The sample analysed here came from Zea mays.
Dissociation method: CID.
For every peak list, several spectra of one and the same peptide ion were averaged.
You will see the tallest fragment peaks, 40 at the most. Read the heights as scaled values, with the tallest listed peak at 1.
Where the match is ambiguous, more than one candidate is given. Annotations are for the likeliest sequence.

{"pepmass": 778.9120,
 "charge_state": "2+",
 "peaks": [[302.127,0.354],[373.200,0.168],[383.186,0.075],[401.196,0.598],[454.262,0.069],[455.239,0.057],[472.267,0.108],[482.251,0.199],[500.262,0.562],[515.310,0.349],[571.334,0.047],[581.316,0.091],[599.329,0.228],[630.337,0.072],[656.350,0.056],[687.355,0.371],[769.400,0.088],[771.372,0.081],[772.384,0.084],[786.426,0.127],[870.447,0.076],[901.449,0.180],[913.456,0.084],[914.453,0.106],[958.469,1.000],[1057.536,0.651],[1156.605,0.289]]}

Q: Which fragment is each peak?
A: [(515.310, "y(5)"), (630.337, "y(6) +D"), (687.355, "y(7) +G"), (786.426, "y(8) +V"), (901.449, "y(9) +D"), (958.469, "y(10) +G"), (1057.536, "y(11) +V"), (1156.605, "y(12) +V"), (302.127, "b(3) +SVD"), (401.196, "b(4) +V"), (500.262, "b(5) +V"), (599.329, "b(6) +V"), (656.350, "b(7) +G"), (771.372, "b(8) +D"), (870.447, "b(9) +V"), (769.400, "y(8)-17"), (383.186, "b(4)-18"), (482.251, "b(5)-18"), (581.316, "b(6)-18"), (373.200, "a(4)"), (472.267, "a(5)"), (571.334, "a(6)")]

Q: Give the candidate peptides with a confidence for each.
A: SVDVVVGDVGDPATVK
ID confidence: 99%